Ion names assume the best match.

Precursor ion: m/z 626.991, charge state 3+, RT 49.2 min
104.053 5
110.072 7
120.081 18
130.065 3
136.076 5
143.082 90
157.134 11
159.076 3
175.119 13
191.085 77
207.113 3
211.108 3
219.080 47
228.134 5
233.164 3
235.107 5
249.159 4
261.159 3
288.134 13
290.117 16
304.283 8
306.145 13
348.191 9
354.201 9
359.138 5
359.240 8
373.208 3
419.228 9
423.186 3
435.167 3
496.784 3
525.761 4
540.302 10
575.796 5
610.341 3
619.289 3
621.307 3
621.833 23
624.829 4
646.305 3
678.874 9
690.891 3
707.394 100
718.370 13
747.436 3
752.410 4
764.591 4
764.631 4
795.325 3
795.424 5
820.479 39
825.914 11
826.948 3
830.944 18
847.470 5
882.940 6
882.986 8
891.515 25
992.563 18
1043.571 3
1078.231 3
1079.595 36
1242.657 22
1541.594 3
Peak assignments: 175.119 is y1 +R | 359.240 is y3 +AI | 610.341 is y5 +NH | 707.394 is y6 +P | 354.201 is y6²⁺ | 820.479 is y7 +L | 891.515 is y8 +A | 992.563 is y9 +T | 496.784 is y9²⁺ | 1079.595 is y10 +S | 540.302 is y10²⁺ | 1242.657 is y11 +Y | 621.833 is y11²⁺ | 795.424 is y14²⁺ +SFL | 830.944 is y15²⁺ +A | 219.080 is b2 +SM | 290.117 is b3 +A | 359.138 is b4-H2O | 619.289 is b6-H2O | 191.085 is a2 | 621.307 is p-NH3³⁺ | 159.076 is int(AS) | 207.113 is int(SF-CO) | 233.164 is int(FL-CO) | 235.107 is int(SF) | 261.159 is int(FL) | 288.134 is int(ASF-H2O) | 306.145 is int(ASF) | 348.191 is int(SFL) | 373.208 is int(STAL) | 419.228 is int(ASFL) | 423.186 is int(YSTA) | 104.053 is immonium M | 110.072 is immonium H | 120.081 is immonium F | 136.076 is immonium Y
Best match: SMASFLYSTALPNHAIR
Probability: 0.99
PTMs: none
Share of listed intensity explained: 72%
Bond coverage: 11 of 16
Protein match: General transcription factor II-I repeat domain-containing protein 1 (GTF2IRD1, Q9UHL9)
Residues: 252-268
Order taken from the database: S1-M2, S4-L6, N13-H14, A15-I16

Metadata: The origin of the sample is Homo sapiens. The sample: strain: U2OS; material: cells; extract: SUMO-modified peptides enriched; method: Q Exactive HF, fractionated; fraction: fraction 6. For these spectra the fragmentation method was HCD.